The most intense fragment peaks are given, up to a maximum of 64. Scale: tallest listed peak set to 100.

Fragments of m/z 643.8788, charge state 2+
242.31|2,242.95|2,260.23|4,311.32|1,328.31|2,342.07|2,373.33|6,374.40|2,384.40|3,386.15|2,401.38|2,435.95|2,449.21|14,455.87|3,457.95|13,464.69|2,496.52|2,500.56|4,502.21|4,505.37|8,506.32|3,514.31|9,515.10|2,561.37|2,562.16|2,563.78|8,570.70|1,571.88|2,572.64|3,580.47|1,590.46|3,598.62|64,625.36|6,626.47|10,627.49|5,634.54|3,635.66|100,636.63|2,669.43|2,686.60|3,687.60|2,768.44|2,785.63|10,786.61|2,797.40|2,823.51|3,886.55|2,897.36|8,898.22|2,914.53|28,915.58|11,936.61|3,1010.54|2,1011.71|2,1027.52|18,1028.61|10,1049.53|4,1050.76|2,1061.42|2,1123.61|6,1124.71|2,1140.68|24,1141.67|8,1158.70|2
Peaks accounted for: no ion series assigned
Ranking: no confident match
Measured neutral mass: 1285.743 Da

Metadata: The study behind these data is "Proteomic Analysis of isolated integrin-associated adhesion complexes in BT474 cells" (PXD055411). The sample was sourced from Homo sapiens. Experimental condition: strain: BT474; material: isolated integrin-associated adhesion complexes. Instrument used: LTQ FT. Fragment tolerance: 0.5 m/z.